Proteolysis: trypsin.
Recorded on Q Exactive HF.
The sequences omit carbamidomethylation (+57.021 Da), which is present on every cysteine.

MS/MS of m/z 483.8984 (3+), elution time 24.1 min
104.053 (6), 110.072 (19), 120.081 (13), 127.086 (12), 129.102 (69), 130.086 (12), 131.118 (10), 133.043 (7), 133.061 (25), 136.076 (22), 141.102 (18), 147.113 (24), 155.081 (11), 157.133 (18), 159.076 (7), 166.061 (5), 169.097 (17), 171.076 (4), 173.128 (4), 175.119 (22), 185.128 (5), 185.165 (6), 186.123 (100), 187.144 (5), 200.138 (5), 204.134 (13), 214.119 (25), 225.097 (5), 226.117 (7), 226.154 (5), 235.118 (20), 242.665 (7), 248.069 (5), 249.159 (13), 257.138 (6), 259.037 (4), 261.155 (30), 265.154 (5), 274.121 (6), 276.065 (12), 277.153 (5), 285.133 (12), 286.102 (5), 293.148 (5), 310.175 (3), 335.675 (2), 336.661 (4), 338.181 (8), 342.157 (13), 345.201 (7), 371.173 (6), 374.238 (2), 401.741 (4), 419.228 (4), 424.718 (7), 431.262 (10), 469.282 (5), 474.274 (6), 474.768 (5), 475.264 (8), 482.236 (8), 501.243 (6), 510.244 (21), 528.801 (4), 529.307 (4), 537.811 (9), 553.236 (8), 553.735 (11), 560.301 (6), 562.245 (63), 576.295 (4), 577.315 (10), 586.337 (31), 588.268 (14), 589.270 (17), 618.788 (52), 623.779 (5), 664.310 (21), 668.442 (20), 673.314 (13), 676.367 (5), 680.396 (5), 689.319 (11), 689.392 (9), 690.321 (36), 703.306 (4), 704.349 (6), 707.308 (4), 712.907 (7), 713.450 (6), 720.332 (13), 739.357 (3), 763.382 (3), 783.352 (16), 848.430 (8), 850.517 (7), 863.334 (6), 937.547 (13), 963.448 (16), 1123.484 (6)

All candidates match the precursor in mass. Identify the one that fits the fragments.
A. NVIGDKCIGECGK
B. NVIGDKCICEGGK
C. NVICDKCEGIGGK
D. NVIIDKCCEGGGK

Result: C, NVICDKCEGIGGK.

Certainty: 0.99
Assigned peaks: y1 (147.113) | y2 (204.134) | y3 (261.155) | y4 (374.238) | y5 (431.262) | y6 (560.301) | y7 (720.332) | y8 (848.430) | y8++ (424.718) | y9 (963.448) | y9++ (482.236) | y10 (1123.484) | y10++ (562.245) | y11++ (618.788) | b2 (214.119) | b11++ (623.779) | y1-H2O (129.102) | y1-NH3 (130.086) | y7-NH3 (703.306) | y10-H2O++ (553.236) | y10-NH3++ (553.735) | b3-NH3 (310.175) | a2 (186.123) | immonium C(cam) (133.043)